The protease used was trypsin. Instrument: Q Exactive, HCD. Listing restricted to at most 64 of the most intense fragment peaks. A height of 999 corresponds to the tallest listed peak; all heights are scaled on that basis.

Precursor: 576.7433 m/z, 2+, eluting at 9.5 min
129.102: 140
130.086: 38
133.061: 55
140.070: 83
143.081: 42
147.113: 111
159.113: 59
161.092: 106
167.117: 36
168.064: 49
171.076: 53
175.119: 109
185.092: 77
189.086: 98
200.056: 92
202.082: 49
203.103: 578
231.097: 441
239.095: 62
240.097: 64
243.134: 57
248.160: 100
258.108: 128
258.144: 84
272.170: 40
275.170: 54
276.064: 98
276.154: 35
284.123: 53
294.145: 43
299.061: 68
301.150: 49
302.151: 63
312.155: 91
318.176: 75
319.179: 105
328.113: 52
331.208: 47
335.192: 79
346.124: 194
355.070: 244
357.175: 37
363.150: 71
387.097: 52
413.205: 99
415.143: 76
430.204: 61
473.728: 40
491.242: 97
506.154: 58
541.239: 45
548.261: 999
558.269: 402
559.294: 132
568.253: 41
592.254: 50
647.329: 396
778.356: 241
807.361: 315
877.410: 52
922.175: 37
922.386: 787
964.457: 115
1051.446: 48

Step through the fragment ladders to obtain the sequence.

The precursor's neutral mass is 1151.472 Da, given m/z 576.7433 and charge 2+.

y ladder, starting at 19.018 for water plus a proton, read from the C-terminus:
y1 175.119: +156.101 = R
y 331.208: +156.089 = a gap, perhaps R, or G + V
y 491.242: +160.034 = C(+57.02)
y 548.261: +57.019 = G
y 647.329: +99.068 = V
y 807.361: +160.032 = C(+57.02)
y 922.386: +115.025 = D
How far from the last y ion to MH+? 230.09 = a gap, perhaps E + T, or M + V

The b-ion series, read from the N-terminus, with a start of 1.007 (one proton):
b2 231.097: +230.090 = a gap, perhaps E + T, or M + V
b3 346.124: +115.027 = D
b4 506.154: +160.030 = C(+57.02)

Together the steps give [230.090 Da]DC(cam)VGC(cam)[156.089 Da]R, with each open stretch written as its mass.

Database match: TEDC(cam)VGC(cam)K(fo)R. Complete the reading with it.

TE accounts for the 230.090 gap (calc. 230.090).
K(fo) accounts for the 156.089 gap (calc. 156.090).
Calculated mass 1151.470 Da; observed 1151.472 Da.

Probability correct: 0.90
Interpreted peaks: {"y1": 175.119, "y2": 331.208, "y3": 491.242, "y4": 548.261, "y5": 647.329, "y6": 807.361, "y7": 922.386, "b2": 231.097, "b3": 346.124, "b4": 506.154, "b3-18": 328.113, "a2": 203.103, "int DC(cam)": 276.064}